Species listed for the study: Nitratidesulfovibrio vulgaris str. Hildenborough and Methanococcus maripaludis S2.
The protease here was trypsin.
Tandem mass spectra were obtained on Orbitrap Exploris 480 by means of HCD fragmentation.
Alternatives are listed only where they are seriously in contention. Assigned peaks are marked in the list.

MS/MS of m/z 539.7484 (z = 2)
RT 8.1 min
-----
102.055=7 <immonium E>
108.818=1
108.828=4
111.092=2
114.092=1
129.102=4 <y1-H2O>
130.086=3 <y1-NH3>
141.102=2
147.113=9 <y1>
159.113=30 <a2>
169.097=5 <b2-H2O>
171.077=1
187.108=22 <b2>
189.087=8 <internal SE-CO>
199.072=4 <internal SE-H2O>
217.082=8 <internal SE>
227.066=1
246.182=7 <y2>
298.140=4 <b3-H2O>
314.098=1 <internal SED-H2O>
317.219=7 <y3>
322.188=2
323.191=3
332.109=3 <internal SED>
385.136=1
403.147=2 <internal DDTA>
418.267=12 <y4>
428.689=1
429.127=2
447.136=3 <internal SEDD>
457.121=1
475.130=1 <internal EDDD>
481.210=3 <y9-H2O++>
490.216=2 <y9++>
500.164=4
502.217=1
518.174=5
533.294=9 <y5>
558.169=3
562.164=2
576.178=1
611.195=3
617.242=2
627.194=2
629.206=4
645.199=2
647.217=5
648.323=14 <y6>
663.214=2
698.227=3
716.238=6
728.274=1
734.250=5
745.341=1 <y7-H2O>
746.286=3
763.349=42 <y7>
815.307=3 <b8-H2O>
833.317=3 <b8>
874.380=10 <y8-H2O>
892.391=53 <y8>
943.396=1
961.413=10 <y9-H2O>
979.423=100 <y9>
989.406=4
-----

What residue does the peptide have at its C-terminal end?
It is lysine (K).

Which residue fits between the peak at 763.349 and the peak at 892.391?
A gap of 129.042 fits glutamate (E), residue mass 129.043.

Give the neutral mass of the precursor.
The neutral mass is 1077.482 Da, from (m/z − 1.00728) × 2.

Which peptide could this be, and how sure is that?
1) VSEDDDTAVK 0.99

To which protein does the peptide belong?
Methyl-coenzyme M reductase subunit beta (mcrB, Q6LWZ9, Methanococcus maripaludis), residues 95 to 104.

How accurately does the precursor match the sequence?
Error in ppm: -0.3 (calculated m/z 539.7486).

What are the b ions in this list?
b2 and b8.

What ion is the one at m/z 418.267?
The peak at m/z 418.267 belongs to y4, i.e. the last 4 residues (TAVK), charge 1+.